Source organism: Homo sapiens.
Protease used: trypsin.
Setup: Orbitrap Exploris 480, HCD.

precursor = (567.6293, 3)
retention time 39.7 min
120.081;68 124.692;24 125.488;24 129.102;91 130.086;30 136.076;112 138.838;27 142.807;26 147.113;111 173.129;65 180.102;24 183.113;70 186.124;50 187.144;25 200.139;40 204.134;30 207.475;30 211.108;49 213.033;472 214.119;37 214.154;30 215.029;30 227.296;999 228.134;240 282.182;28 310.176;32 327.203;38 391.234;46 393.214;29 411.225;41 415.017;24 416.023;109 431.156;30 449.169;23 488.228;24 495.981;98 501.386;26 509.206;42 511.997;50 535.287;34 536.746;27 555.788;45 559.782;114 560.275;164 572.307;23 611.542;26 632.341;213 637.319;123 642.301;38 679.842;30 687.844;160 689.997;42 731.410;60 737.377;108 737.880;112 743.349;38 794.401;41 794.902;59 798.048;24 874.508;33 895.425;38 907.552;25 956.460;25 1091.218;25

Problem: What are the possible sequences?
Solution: LNVTYGGHQVPGSPFK, 0.99

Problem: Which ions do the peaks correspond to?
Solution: 228.134 -> b_2+ | 632.341 -> y_6+ | 687.844 -> y_13++ | 637.319 -> y_12++ | 737.880 -> y_14++ M+1 | 136.076 -> imm(Y) | 147.113 -> y_1+ | 737.377 -> y_14++ | 129.102 -> y_1-H2O+ | 120.081 -> imm(F) | 731.410 -> y_7+ | 794.902 -> y_15++ M+1 | 211.108 -> b_2-NH3+ | 391.234 -> y_3+ | 555.788 -> y_11++ | 794.401 -> y_15++ | 411.225 -> b_4-NH3+ | 200.139 -> a_2+ | 327.203 -> b_3+ | 535.287 -> y_5+ | 310.176 -> b_3-NH3+ | 130.086 -> y_1-NH3+

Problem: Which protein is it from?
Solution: Filamin-A (FLNA, P21333), residues 1424 to 1439.

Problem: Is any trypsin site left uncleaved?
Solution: It has none.

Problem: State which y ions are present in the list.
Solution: y1, y3, y5, y6, y7, y11, y12, y13, y14 and y15.

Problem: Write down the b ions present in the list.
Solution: b2 and b3.